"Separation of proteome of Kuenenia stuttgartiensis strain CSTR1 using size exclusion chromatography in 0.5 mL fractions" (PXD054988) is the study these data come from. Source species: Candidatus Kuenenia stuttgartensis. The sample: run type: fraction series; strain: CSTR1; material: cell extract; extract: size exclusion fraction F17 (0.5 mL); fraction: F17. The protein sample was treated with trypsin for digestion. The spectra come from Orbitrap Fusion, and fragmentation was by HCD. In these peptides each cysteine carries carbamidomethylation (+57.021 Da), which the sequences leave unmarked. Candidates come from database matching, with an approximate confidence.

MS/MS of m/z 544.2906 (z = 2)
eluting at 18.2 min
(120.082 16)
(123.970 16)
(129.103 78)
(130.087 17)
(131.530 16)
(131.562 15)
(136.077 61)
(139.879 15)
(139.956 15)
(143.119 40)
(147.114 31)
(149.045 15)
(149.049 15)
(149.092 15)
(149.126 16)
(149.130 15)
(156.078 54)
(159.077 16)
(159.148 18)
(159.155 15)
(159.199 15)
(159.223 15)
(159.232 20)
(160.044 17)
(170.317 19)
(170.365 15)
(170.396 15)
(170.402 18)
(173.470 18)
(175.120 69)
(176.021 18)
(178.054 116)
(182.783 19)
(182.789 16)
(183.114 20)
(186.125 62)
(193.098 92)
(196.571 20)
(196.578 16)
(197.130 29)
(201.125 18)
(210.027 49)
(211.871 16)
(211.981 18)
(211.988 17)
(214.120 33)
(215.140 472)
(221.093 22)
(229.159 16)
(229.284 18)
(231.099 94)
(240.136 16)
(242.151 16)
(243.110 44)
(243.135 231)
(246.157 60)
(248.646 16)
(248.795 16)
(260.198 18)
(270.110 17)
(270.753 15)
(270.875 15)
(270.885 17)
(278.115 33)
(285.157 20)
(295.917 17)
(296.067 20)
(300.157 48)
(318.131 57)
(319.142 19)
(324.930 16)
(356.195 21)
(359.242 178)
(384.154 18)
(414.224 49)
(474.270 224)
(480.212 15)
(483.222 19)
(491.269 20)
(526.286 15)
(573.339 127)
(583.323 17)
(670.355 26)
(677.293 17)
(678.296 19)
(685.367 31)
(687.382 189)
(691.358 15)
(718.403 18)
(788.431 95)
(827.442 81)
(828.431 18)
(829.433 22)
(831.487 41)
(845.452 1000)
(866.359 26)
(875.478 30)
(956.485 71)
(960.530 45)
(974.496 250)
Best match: LEGTNVDLAR
Certainty: 0.99
Chemical formula: C45H78N14O17
Precursor mass error: -0.3 ppm
Matched intensity: 62%
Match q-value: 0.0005
Protein: Succinate--CoA ligase [ADP-forming] subunit beta (sucC, Q1PVE6)
Residues the ladder does not order: none
Assigned peaks: y1 175.120, y2 246.157, y3 359.242, y4 474.270, y5 573.339, y6 687.382, y7 788.431, y8 845.452, y9 974.496, b2 243.135, b3 300.157, y6-17 670.355, y8-18 827.442, y8-17 828.431, y8-18^2 414.224, y9-18 956.485, a2 215.140, internal GT 159.077, internal NV-28 186.125, internal NV 214.120